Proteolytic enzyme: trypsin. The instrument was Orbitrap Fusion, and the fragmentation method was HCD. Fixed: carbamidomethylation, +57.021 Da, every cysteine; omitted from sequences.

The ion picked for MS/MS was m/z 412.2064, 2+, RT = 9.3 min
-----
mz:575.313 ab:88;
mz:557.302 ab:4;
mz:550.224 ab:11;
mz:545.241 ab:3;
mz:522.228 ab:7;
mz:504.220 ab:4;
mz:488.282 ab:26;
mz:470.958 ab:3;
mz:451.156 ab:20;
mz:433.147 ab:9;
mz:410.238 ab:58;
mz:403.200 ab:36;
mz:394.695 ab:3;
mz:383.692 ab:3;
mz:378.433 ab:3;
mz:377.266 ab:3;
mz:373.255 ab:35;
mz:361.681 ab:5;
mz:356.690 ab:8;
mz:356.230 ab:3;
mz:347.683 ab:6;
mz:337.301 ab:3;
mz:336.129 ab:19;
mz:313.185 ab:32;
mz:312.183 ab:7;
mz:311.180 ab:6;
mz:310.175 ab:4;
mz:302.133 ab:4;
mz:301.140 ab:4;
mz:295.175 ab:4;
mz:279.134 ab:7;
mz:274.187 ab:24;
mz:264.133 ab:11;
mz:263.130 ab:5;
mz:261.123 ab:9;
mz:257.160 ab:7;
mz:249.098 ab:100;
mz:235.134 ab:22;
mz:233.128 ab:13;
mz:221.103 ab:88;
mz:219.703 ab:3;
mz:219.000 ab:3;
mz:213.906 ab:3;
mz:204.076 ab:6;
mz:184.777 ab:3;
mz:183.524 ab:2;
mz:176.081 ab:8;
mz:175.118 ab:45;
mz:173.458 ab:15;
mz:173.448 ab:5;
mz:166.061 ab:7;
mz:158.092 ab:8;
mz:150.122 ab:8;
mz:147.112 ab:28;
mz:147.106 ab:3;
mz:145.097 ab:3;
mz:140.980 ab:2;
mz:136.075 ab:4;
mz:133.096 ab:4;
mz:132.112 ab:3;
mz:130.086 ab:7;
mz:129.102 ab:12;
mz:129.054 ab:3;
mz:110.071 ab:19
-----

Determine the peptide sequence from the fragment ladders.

The precursor has m/z 412.2064 and charge 2+, which gives a neutral mass of 822.398 Da.

The y series goes from the C-terminus, and its starting value is water plus a proton (19.018):
y1 175.118: +156.100 = R
y2 274.187: +99.069 = V
y3 373.255: +99.068 = V
y4 488.282: +115.027 = D
y5 575.313: +87.031 = S
The whole peptide (MH+) lies 248.09 above the last y ion, matching a gap that could be M(+15.99) + T

b series from the N-terminal end, starting value H+ (1.007):
b2 249.098: +248.091 = a gap that could be M(+15.99) + T
b3 336.129: +87.031 = S
b4 451.156: +115.027 = D
b5 550.224: +99.068 = V
Final b -> MH+ less water: 255.17 = a gap that could be R + V

Sequence with mass gaps: {248.091}SDVVR.

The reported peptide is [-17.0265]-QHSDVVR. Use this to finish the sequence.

[-17.0265]-QH accounts for the 248.091 gap (calc. 248.091).
Total: 822.398 Da calculated, 822.398 Da from the precursor.

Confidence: firm, 99%
Annotation: y1 175.118; y2 274.187; y3 373.255; y4 488.282; y5 575.313; y6²⁺ 356.690; b2 249.098; b3 336.129; b4 451.156; b5 550.224; y1-NH3 158.092; y2-NH3 257.160; y3-NH3 356.230; y5-H2O 557.302; y6-H2O²⁺ 347.683; b4-H2O 433.147; a2 221.103; a5 522.228; parent-H2O²⁺ 403.200; internal-SDV 302.133; imm H 110.071